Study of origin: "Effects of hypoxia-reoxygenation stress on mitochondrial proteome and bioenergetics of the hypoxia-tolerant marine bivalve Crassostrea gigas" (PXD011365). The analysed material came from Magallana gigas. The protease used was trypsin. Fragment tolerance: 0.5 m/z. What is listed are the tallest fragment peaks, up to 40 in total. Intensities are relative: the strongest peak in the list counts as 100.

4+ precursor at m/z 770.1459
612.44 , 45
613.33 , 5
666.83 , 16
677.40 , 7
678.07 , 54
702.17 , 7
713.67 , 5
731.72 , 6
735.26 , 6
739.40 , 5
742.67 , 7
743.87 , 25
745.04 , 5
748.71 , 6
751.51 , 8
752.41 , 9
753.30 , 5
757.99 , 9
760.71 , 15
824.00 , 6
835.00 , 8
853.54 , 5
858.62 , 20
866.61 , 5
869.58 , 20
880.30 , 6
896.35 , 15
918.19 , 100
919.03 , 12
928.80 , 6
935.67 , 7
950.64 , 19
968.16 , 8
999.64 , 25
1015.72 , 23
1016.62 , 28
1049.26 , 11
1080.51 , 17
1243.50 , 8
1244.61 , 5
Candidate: DLYLANYQVYPPVEDQAKPLTNLQER
Probability correct: 90%
Mods: none; Chemical formula: C139H213N35O44; Theoretical neutral mass: 3076.5506 Da; Precursor error: +1.3 ppm
Assignments: y15^2 (869.58), y16^2 (918.19), y16^3 (612.44), y17^2 (999.64), y17^3 (666.83), y18^2 (1049.26), y22^3 (858.62), y23^3 (896.35), y24^3 (950.64), b7 (853.54), b9 (1080.51), b10 (1243.50), b10 isotope (1244.61)